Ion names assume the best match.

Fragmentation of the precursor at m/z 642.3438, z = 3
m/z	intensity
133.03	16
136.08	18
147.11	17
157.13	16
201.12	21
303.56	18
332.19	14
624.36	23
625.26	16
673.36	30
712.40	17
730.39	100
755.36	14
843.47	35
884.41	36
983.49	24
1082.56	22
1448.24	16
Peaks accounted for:
147.11 → y_1
201.12 → y_2-NH3
332.19 → y_3
673.36 → y_6
730.39 → y_7
843.47 → y_8
884.41 → b_8
983.49 → b_9
1082.56 → b_10
First choice: LPDMLNAEVVLGNVQNAK
Certainty: 90%
Molecular formula: C83H141N23O27S; Calculated monoisotopic mass: 1924.0088 Da; Error: +0.4 ppm; Organism: Bos taurus; Neutral mass: 1924.010 Da

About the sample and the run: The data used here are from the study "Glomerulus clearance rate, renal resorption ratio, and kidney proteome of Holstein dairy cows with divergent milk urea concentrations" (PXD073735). The sample comes from Bos taurus. Experimental condition: strain: German Holstein; material: kidney cortex and medulla; medium: total mixed ration, 15% crude protein. Digest: trypsin. Run on Q Exactive HF.